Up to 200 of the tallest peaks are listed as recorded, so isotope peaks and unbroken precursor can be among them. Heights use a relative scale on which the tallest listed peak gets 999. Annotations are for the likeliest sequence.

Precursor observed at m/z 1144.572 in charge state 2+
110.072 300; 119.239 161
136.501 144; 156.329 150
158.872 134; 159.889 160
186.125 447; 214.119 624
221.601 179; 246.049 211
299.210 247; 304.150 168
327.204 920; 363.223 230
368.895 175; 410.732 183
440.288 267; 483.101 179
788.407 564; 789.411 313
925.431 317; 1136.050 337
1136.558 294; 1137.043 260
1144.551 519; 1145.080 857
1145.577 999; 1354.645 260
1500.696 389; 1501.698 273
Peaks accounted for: 110.07 [H immonium]; 186.13 [a(2)]; 214.12 [b(2)]; 299.21 [a(3)]; 327.20 [b(3)]; 363.22 [y(3)]; 440.29 [b(4)]; 788.41 [y(7)]; 789.41 [y(7) isotope]; 1136.05 [p-NH3++]; 1136.56 [p-NH3++ isotope]; 1354.65 [y(12)]
Hits: {"NVIIWGNHSSTQYPDVNHAK[Label:13C(6)15N(2)]": 0.90}
Modified residues: a heavy SILAC label on K20; Chemical formula: C95[13C]6H150N28[15N]2O31; Monoisotopic mass: 2287.1225 Da; Share of listed intensity explained: 47%; Protein: Malate dehydrogenase, cytoplasmic (MDH1, P40925); Position in protein: 180-199; Measured neutral mass: 2287.129 Da

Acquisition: This sample is of Homo sapiens origin. Sample conditions: strain: SNU-16; material: cells; health: stomach cancer; fraction: fraction 6. Protease: trypsin. The fragmentation method was HCD, and the measurements were made on Q Exactive.